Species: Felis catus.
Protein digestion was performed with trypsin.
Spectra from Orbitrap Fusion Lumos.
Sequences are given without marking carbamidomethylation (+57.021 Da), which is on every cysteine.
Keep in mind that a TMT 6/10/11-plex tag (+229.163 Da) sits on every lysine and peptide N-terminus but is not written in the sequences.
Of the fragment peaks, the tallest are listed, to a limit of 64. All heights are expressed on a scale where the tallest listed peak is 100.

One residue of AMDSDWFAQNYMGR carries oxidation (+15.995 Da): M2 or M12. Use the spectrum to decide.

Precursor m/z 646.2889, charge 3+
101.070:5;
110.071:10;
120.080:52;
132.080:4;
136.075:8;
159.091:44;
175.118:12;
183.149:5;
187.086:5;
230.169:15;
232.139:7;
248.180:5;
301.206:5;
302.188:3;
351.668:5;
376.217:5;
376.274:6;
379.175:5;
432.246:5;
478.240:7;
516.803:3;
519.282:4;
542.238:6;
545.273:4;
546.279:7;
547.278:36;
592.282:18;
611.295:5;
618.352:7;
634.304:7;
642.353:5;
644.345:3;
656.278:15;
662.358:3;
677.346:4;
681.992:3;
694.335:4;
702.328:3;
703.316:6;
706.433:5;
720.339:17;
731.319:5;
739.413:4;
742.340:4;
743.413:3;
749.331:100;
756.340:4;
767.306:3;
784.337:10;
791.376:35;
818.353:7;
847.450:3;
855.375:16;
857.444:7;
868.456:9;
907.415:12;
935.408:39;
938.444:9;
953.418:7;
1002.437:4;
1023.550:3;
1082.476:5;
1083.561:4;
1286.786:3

Modification site M12, peptide AMDSDWFAQNYM[Oxidation]GR. The signal assigned to b3 at 547.278, b5 at 749.331 and b6 at 935.408 is compatible with M12 and not with M2.

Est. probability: 99%
Assignments:
| m/z | ion |
|---|---|
| 101.07 | imm(Q) |
| 120.08 | imm(F) |
| 136.08 | imm(Y) |
| 159.09 | imm(W) |
| 175.12 | y1 |
| 230.17 | intact tag |
| 232.14 | y2 |
| 301.21 | b1 |
| 379.18 | y3 |
| 432.25 | b2 |
| 478.24 | y4-CH4SO |
| 519.28 | a3 |
| 542.24 | y4 |
| 547.28 | b3 |
| 592.28 | y5-CH4SO |
| 634.30 | b4 |
| 656.28 | y5 |
| 720.34 | y6-CH4SO |
| 731.32 | b5-H2O |
| 749.33 | b5 |
| 767.31 | y6-NH3 |
| 784.34 | y6 |
| 791.38 | y7-CH4SO |
| 855.38 | y7 |
| 907.42 | a6 |
| 935.41 | b6 |
| 938.44 | y8-CH4SO |
| 1002.44 | y8 |
| 1082.48 | b7 |